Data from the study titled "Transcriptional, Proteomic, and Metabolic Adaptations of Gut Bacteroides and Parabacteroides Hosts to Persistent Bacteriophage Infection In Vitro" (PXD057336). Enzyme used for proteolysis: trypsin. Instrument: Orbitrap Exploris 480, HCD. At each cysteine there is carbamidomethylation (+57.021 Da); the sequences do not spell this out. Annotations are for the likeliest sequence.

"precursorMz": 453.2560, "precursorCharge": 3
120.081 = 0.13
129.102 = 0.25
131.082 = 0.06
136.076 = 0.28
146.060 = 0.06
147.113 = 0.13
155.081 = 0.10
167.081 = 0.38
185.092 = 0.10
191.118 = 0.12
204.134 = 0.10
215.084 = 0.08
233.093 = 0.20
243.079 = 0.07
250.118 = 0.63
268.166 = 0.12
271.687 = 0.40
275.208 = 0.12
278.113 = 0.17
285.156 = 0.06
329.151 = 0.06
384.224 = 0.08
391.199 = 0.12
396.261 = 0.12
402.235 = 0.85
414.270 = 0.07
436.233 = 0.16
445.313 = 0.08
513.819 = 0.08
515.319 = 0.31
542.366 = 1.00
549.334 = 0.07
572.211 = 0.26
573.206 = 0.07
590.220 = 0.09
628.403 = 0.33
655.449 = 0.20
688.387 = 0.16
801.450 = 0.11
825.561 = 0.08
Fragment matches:
542.37,y5
271.69,y5²⁺
572.21,b6-H2O
129.10,y1-H2O
655.45,y6
233.09,a2
147.11,y1
268.17,IPG internal
275.21,y2
396.26,PGIK internal
590.22,b6
445.31,y4
825.56,y8
513.82,y10²⁺
243.08,b2-H2O
549.33,y11²⁺
285.16,NGL internal
Plausible peptides:
1. EMASNGLIPGIKK 0.99
Modifications: none
Molecular formula: C59H104N16O18S
Calculated monoisotopic mass: 1356.7435 Da
Share of listed intensity explained: 42%
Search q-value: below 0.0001
Looks chimeric with: NYLIPTGK, 2+, precursor 453.26. Ions: y2 204.13, b2 278.11, b3 391.20, y4 402.24, y5 515.32, y6 628.40